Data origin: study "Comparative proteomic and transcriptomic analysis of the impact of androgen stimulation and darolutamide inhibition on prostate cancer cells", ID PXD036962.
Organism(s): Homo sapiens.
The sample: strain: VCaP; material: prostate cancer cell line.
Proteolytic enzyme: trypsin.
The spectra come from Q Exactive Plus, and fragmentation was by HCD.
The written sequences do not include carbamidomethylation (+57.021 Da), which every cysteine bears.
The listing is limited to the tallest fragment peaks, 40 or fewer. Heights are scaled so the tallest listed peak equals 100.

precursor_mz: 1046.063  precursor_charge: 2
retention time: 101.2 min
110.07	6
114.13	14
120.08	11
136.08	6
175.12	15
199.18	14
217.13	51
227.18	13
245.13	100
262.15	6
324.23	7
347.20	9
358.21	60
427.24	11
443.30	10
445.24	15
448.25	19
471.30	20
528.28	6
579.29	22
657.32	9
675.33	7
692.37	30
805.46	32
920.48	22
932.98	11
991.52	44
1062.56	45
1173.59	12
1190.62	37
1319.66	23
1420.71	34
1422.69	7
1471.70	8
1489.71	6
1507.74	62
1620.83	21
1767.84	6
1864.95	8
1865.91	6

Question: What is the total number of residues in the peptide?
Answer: Residue count: 19.

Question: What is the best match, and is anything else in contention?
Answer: ILPFLSTEQAADILMTTAR (prob. 99%)

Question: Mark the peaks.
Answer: 120.08: imm(F), 175.12: y1, 199.18: a2, 217.13: internal PF-CO, 227.18: b2, 245.13: internal PF, 324.23: b3, 347.20: y3, 358.21: internal LPF, 443.30: a4, 445.24: internal PFLS, 448.25: y4, 471.30: b4, 579.29: y5, 675.33: internal PFLSTE, 692.37: y6, 805.46: y7, 920.48: y8, 932.98: y17^2, 991.52: y9, 1062.56: y10, 1173.59: y11-NH3, 1190.62: y11, 1319.66: y12, 1420.71: y13, 1507.74: y14, 1620.83: y15, 1864.95: y17

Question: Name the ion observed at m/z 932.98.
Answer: m/z 932.98 is y17^2: the last 17 residues (PFLSTEQAADILMTTAR), charge 2+.